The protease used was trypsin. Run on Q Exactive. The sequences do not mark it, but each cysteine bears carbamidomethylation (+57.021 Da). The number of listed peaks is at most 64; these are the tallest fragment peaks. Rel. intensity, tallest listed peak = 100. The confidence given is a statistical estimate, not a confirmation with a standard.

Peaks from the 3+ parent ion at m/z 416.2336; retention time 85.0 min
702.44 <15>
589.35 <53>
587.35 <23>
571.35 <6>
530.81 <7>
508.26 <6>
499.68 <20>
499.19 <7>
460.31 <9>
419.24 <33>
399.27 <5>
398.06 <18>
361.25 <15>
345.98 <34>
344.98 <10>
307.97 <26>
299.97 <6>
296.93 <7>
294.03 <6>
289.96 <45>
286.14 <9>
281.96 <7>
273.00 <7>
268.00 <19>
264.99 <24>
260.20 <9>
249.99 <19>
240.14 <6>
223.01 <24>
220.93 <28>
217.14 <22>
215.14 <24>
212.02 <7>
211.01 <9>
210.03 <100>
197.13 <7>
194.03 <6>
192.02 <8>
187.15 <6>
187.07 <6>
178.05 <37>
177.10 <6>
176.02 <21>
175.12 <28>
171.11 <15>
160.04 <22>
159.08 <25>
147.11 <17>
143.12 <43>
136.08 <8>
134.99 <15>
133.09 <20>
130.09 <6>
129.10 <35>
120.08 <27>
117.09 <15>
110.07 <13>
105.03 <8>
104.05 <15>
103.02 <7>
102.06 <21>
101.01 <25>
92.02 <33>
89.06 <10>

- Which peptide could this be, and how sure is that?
  AVDASTLEVTLK, 0.99

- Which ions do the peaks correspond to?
  y5 (589.35) | a2 (143.12) | y1-H2O (129.10) | imm. E (102.06) | y1 (147.11) | y6 (702.44) | y3 (361.25) | b2 (171.11) | y2 (260.20) | b3 (286.14) | y4 (460.31) | y5-H2O (571.35) | y1-NH3 (130.09)

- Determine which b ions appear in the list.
  b2 and b3.

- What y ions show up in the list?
  y1, y2, y3, y4, y5 and y6.

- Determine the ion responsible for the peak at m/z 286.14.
  That peak, m/z 286.14, is b3: the first 3 residues (AVD), charge 1+.